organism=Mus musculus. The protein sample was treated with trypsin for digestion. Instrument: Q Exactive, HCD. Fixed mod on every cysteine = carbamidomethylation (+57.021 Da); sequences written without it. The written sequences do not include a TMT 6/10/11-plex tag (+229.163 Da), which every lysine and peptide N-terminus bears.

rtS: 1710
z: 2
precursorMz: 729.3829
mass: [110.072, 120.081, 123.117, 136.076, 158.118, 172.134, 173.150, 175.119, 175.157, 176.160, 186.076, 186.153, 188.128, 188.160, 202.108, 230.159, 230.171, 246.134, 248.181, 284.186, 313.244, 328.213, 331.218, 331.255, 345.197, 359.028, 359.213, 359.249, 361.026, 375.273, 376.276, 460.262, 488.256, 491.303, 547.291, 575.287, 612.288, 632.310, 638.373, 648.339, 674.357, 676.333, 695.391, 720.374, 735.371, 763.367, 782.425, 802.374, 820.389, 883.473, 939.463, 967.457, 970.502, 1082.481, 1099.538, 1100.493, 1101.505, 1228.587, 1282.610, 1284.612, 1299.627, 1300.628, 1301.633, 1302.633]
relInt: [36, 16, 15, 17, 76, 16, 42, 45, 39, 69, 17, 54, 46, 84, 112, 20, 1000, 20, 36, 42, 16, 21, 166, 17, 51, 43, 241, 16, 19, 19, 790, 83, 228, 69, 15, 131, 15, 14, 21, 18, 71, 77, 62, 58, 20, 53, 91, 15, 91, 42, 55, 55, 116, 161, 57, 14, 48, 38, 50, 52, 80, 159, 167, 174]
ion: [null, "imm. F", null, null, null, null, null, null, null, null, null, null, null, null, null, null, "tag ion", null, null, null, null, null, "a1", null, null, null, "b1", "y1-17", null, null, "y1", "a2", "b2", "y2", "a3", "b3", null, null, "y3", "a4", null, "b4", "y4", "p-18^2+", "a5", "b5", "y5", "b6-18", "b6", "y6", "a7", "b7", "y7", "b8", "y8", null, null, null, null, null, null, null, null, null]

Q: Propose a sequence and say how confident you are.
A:
#1 EESTSGFDK - 99%